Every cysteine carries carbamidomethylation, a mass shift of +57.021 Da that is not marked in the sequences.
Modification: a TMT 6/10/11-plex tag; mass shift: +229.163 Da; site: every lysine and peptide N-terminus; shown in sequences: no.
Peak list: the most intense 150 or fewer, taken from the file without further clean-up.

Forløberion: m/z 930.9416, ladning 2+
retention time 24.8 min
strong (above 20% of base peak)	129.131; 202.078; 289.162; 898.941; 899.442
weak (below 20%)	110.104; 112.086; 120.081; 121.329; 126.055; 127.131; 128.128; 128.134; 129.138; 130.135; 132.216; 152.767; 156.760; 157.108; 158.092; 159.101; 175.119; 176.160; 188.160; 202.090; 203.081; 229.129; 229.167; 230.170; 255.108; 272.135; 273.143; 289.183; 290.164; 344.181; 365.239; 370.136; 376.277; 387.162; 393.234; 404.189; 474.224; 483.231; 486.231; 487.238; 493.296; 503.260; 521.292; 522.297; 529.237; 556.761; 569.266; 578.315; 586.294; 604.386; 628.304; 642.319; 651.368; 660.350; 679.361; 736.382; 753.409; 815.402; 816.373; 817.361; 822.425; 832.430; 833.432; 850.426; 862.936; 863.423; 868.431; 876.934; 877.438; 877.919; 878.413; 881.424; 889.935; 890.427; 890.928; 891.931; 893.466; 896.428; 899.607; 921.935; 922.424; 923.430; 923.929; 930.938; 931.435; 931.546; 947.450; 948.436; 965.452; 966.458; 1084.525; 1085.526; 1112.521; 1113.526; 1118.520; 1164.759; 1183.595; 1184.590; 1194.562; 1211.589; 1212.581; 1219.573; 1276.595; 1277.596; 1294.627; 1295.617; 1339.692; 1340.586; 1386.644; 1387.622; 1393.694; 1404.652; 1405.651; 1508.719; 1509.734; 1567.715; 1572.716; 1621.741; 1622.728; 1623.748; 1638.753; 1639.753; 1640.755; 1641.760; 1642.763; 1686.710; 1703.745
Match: YQGTGNDFVM[Oxidation]VDNR (confident)
Precursor error: +0.6 ppm
Share of listed intensity explained: 78%
Backbone bonds with an ion: 13 of 13
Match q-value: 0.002
Precursor neutral mass: 1859.869 Da
Peaks accounted for: 112.086: immonium R-NH3, 120.081: immonium F, 127.131: reporter, 128.128: reporter, 128.134: reporter, 129.131: reporter, 129.138: reporter, 130.135: reporter, 157.108: y1-H2O, 158.092: y1-NH3, 175.119: y1, 230.170: whole tag, 272.135: y2-NH3, 289.162: y2, 290.164: y2 13C, 365.239: a1, 387.162: y3-NH3, 393.234: b1, 404.189: y3, 486.231: y4-NH3, 493.296: a2, 503.260: y4, 521.292: b2, 522.297: b2 13C, 578.315: b3, 586.294: y5-CH4SO, 651.368: a4, 679.361: b4, 736.382: b5, 822.425: a6, 832.430: y7-CH4SO, 833.432: y7-CH4SO 13C, 850.426: b6, 896.428: y7, 898.941: prec-CH4SO++, 899.442: prec-CH4SO++ 13C, 921.935: prec-H2O++, 922.424: prec-NH3++, 930.938: prec++, 931.435: prec++ 13C, 947.450: b7-H2O, 965.452: b7, 966.458: b7 13C, 1084.525: a8, 1085.526: a8 13C, 1112.521: b8, 1113.526: b8 13C, 1118.520: y10-CH4SO, 1183.595: a9, 1184.590: a9 13C, 1194.562: b9-NH3, 1211.589: b9, 1212.581: b9 13C, 1219.573: y11-CH4SO, 1276.595: y12-CH4SO, 1277.596: y12-CH4SO 13C, 1294.627: b10-CH4SO, 1340.586: y12, 1393.694: b11-CH4SO, 1404.652: y13-CH4SO, 1405.651: y13-CH4SO 13C, 1508.719: b12-CH4SO, 1509.734: b12-CH4SO 13C, 1572.716: b12

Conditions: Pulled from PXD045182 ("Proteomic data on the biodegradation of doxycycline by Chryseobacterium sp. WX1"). The biological source of the sample is Chryseobacterium sp. P567. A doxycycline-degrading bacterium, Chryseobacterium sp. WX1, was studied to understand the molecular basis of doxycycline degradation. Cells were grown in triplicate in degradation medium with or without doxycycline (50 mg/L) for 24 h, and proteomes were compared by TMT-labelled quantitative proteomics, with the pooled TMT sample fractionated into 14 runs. Protease used: trypsin. How were the spectra acquired? On Orbitrap Exploris 480, using HCD.